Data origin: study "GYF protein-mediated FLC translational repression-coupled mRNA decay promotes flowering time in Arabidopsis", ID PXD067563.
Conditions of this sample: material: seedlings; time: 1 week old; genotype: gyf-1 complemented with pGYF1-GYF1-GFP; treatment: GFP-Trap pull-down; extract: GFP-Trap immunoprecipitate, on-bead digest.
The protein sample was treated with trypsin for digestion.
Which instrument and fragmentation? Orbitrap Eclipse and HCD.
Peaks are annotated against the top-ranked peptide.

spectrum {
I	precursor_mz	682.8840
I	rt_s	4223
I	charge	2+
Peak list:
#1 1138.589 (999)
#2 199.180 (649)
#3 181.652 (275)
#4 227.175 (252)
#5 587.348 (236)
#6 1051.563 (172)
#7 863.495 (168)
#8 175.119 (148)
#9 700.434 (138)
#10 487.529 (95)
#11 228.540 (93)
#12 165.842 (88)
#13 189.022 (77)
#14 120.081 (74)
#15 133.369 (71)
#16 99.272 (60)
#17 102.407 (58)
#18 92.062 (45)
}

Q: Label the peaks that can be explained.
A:
175.12 y1 +R
587.35 y5
700.43 y6 +L
863.50 y7 +Y
1051.56 y9 +GM
1138.59 y10 +S
227.18 b2 +II
199.18 a2

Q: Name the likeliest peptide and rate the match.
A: IISGMYLGEILR
Conf.: 0.99

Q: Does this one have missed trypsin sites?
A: None were missed.

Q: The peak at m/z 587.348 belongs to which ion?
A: The peak at m/z 587.348 belongs to y5, i.e. the last 5 residues (GEILR), charge 1+.

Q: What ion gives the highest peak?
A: The annotation at m/z 1138.589 is y10, which stands for the last 10 residues (SGMYLGEILR), charge 1+.